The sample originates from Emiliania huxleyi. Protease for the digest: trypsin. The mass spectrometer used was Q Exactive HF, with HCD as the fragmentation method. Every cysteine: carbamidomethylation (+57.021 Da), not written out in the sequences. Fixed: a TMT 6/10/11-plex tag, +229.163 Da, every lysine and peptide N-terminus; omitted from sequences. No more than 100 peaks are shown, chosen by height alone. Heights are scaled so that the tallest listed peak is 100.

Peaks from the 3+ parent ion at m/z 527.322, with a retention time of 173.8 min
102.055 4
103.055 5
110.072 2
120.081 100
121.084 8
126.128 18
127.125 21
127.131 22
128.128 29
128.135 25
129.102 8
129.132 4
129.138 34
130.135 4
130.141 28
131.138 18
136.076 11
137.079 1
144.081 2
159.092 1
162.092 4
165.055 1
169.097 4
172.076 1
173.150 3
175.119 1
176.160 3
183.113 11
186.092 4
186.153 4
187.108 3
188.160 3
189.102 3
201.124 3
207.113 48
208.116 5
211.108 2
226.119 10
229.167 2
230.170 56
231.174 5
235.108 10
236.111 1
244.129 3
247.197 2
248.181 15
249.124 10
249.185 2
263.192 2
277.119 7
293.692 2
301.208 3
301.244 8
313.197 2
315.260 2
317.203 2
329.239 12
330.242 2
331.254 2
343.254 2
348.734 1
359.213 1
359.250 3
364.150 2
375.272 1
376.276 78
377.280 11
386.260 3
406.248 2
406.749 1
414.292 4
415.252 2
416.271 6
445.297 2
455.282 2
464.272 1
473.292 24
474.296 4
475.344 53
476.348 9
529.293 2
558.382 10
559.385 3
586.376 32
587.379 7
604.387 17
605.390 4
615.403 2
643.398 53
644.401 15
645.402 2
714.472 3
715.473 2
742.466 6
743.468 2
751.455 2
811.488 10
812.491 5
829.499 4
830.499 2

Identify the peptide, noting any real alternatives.
VSGLGVSFEVK (99%)

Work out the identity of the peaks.
120.081 is immonium F, 376.276 is y(1), 230.170 is intact tag, 643.398 is b(5), 475.344 is y(2), 207.113 is internal SF-CO, 129.138 is reporter, 586.376 is b(4), 128.128 is reporter, 130.141 is reporter, 128.135 is reporter, 473.292 is b(3), 127.131 is reporter, 127.125 is reporter, 126.128 is reporter, 131.138 is reporter, 604.387 is y(3), 644.401 is b(5) isotope, 329.239 is b(1), 377.280 is y(1) isotope, 558.382 is a(4), 249.124 is internal FE-CO, 226.119 is internal GVS-H2O, 235.108 is internal SF, 811.488 is b(7)-H2O, 476.348 is y(2) isotope, 121.084 is immonium F isotope, 301.244 is a(1), 587.379 is b(4) isotope, 277.119 is internal FE, 416.271 is b(2), 742.466 is b(6), 231.174 is intact tag isotope, 208.116 is internal SF-CO isotope, 812.491 is b(7)-H2O isotope, 129.132 is reporter, 169.097 is internal VS-H2O, 829.499 is b(7), 130.135 is reporter, 605.390 is y(3) isotope, 474.296 is b(3) isotope, 102.055 is immonium E, 714.472 is a(6), 559.385 is a(4) isotope, 244.129 is internal GVS, 359.250 is y(1)-NH3, 187.108 is internal VS, 645.402 is b(5) 2nd isotope, 715.473 is a(6) isotope, 445.297 is a(3), 751.455 is y(4), 293.692 is y(3)-H2O²⁺, 455.282 is b(3)-H2O, 615.403 is a(5), 330.242 is b(1) isotope, 364.150 is internal SFE, 830.499 is b(7) isotope, 743.468 is b(6) isotope, 236.111 is internal SF isotope